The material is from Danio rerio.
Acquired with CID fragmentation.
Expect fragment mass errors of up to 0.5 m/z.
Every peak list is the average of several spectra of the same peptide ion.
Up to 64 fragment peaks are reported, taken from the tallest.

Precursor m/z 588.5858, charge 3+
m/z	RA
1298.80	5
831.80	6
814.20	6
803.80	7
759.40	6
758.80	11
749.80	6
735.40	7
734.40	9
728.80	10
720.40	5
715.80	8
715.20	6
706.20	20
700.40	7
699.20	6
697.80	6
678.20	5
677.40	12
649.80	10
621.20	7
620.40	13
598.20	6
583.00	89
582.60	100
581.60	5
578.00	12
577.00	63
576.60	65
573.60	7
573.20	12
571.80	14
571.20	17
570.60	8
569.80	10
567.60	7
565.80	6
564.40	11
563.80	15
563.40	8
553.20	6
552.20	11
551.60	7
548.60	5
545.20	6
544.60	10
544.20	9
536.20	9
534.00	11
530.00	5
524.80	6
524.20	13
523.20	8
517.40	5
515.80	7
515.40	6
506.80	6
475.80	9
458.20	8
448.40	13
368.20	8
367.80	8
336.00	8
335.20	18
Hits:
* AAFDM[+15.9949]FDTDGGGDISTK: 99%
Formula: C74H110N18O30S; Explained intensity: 38%; Cleavages seen: 11 of 16
Annotated peaks:
ion	m/z
y3	335.20
y4	448.40
y5	563.40
y6	620.40
y7	677.40
y8	734.40
y8^2	367.80
y10^2	475.80
b5	552.20
b6	699.20
b8^2	458.20
b9^2	515.80
b10^2	544.60
b11^2	573.20
b15^2	758.80
y14-18^2	728.80
b9-18^2	506.80
b11-18^2	563.80
b13-18^2	649.80
b15-18^2	749.80
y11-18^2 or a5	524.20
precursor-18^3	582.60